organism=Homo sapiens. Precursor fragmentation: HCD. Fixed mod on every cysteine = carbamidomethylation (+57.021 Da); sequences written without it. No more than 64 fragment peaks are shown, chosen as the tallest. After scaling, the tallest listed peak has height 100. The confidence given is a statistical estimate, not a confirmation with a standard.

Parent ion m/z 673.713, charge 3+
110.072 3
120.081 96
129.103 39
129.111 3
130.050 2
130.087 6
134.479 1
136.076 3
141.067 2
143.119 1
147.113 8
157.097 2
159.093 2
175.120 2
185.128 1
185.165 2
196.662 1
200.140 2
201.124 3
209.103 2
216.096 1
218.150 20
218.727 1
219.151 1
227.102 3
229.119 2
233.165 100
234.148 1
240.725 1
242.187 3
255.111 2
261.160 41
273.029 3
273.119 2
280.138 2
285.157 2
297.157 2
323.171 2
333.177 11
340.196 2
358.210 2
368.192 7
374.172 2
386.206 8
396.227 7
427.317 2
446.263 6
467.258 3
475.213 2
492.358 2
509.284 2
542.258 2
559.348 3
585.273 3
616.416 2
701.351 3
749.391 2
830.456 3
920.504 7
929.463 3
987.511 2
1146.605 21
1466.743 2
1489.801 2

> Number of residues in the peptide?
19 amino acid residues.

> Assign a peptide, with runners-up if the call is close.
FLVGGASLKPEFVDIIN[+0.9840]AK
Confidence in the match: 99%
Runners-up: none

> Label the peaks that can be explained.
120.081,imm. F
129.103,y1-H2O+
130.087,y1-NH3+
147.113,y1+
157.097,VG internal
200.140,y2-H2O+
201.124,y2-NH3+
218.150,y2+
227.102,PE internal
229.119,DI internal
233.165,a2+
242.187,LK internal
261.160,b2+
273.119,GGAS internal
285.157,VGGA internal
333.177,y3+
374.172,PEF internal
446.263,y4+
559.348,y5+
701.351,PEFVDI internal
830.456,y16++
920.504,y8+
1146.605,y10+

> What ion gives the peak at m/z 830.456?
The peak at m/z 830.456 is the ion y16++, which here means the last 16 residues (GGASLKPEFVDIINAK), charge 2+.

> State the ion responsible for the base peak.
That peak, m/z 233.165, is a2+: the first 2 residues (FL), charge 1+, minus CO.

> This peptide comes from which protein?
Triosephosphate isomerase (TPI1, P60174), residues 230 to 248.

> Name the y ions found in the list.
y1, y2, y3, y4, y5, y8, y10 and y16.